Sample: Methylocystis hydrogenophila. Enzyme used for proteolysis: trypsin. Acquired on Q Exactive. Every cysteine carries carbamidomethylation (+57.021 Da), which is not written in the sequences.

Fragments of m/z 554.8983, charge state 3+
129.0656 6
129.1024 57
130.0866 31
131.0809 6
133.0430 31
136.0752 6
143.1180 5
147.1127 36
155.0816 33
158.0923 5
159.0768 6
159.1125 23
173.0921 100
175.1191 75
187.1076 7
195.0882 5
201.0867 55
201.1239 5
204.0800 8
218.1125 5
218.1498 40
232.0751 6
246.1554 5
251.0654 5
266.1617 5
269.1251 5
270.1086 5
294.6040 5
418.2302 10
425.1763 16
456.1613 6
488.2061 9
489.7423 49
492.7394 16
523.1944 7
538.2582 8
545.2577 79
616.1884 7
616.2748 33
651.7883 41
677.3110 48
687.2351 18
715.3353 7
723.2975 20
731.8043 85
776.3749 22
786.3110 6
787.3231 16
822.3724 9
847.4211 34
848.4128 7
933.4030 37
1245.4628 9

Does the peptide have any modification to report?
No, none.

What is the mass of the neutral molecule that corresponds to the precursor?
The value is 1661.673 Da, the product of (m/z − 1.00728) and 3.

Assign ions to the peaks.
| m/z | ion |
|---|---|
| 147.1127 | y1 +K |
| 218.1498 | y2 +A |
| 418.2302 | y4 +AE |
| 677.3110 | y7 +GSD |
| 776.3749 | y8 +V |
| 847.4211 | y9 +A |
| 492.7394 | y10++ +H |
| 616.2748 | y12++ +SC |
| 651.7883 | y13++ +A |
| 731.8043 | y14++ +C |
| 488.2061 | y14+++ |
| 201.0867 | b2 +AE |
| 1245.4628 | b12 |
| 129.1024 | y1-H2O |
| 130.0866 | y1-NH3 |
| 201.1239 | y2-NH3 |
| 723.2975 | y14-NH3++ |
| 787.3231 | y15-H2O++ |
| 173.0921 | a2 |
| 131.0809 | int AS-CO |
| 159.0768 | int AS |
| 204.0800 | int CA-CO |
| 232.0751 | int CA |
| 133.0430 | immonium C(cam) |

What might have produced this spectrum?
AECASCHAVGSDAEAK (confident)